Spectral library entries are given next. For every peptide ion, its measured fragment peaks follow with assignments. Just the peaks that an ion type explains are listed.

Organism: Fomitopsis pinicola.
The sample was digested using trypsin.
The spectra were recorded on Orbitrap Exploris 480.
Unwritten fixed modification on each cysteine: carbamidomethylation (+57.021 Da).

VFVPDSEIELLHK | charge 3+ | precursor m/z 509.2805
120.081 | 1000 <imm. F>
129.103 | 193 <y1-H2O>
147.113 | 135 <y1>
213.088 | 326 <int PD>
219.150 | 981 <a2>
247.144 | 596 <b2>
284.170 | 193 <y2>
397.259 | 129 <y3>
429.160 | 163 <int PDSE>
590.814 | 477 <y10^2+>
752.477 | 255 <y6>
1083.559 | 268 <y9>
Confidence in the match: high

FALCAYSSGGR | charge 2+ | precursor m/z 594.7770
120.081 | 773 <imm. F>
133.043 | 184 <imm. C(cam)>
136.076 | 727 <imm. Y>
175.119 | 193 <y1>
191.118 | 435 <a2>
219.113 | 659 <b2>
463.223 | 246 <y5>
626.289 | 495 <y6>
697.324 | 735 <y7>
840.333 | 114 <y8-NH3>
857.356 | 1000 <y8>
970.451 | 421 <y9>
Confidence in the match: high

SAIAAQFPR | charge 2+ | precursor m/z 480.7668
120.081 | 406 <imm. F>
131.082 | 250 <a2>
157.134 | 221 <int AI-CO>
159.077 | 364 <b2>
175.119 | 205 <y1>
185.129 | 187 <int AI>
244.166 | 188 <a3>
255.146 | 174 <y2-NH3>
272.163 | 164 <b3>
547.305 | 153 <y4>
618.333 | 594 <y5>
689.373 | 1000 <b7>
802.456 | 271 <y7>
Confidence in the match: high

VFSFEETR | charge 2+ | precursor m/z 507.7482
120.081 | 872 <imm. F>
175.119 | 102 <y1>
207.113 | 136 <int FS-CO>
219.149 | 552 <a2>
235.107 | 93 <int FS>
247.144 | 118 <b2>
259.141 | 36 <y2-NH3>
276.166 | 159 <y2>
316.166 | 31 <b3-H2O>
334.178 | 38 <b3>
405.209 | 78 <y3>
517.227 | 23 <y4-NH3>
534.252 | 122 <y4>
681.317 | 179 <y5>
750.348 | 44 <y6-H2O>
768.353 | 1000 <y6>
915.419 | 183 <y7>
Confidence in the match: high